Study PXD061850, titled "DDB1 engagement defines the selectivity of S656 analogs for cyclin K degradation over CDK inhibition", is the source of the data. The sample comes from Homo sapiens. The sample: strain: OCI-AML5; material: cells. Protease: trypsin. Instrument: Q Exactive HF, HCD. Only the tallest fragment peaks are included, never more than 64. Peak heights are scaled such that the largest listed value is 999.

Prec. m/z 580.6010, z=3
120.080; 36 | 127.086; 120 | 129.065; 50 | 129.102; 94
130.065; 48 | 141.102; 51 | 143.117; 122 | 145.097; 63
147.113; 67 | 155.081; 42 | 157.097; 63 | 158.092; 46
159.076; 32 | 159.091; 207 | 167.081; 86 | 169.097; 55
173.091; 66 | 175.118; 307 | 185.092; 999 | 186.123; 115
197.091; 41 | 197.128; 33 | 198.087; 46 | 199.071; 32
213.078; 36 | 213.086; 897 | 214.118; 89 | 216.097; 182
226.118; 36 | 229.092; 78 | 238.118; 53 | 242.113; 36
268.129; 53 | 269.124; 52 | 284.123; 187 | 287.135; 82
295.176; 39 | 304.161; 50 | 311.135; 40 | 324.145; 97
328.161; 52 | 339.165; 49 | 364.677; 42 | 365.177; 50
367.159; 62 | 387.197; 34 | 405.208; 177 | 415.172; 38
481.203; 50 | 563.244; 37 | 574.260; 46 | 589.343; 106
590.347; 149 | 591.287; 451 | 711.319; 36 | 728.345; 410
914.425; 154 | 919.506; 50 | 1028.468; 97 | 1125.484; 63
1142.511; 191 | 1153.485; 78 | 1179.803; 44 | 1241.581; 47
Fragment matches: y1 +R = 175.118, y2 +E = 304.161, y3 +T = 405.208, y4 +W = 591.287, y5 +H = 728.345, y5^2 = 364.677, y6 +W = 914.425, y7 +N = 1028.468, y8 +N = 1142.511, y9 +V = 1241.581, b2 +[+26.0157]-AD = 213.086, b3 +A = 284.123, y1-NH3 = 158.092, y2-NH3 = 287.135, y3-H2O = 387.197, y4-NH3 = 574.260, y5-NH3 = 711.319, y8-NH3 = 1125.484, y8-NH3^2 = 563.244, b4-H2O = 367.159, b5-H2O = 481.203, a2 = 185.092, int AT-CO = 145.097, int AT-H2O = 155.081, int AT = 173.091, int NV-CO = 186.123, int TN-H2O = 198.087, int NV = 214.118, int TN = 216.097, int NN = 229.092, int WH = 324.145, int NVN = 328.161, int NNW = 415.172, imm(W) = 159.091
Best hit: [+26.0157]-ADATNVNNWHWTER
Reliability: 90%
Theoretical neutral mass: 1738.7812 Da | Error: -0.0 ppm | Cleavages seen: 11 of 13 | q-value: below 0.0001 | Protein match: Activator of 90 kDa heat shock protein ATPase homolog 1 (AHSA1, O95433) | Observed mass: 1738.781 Da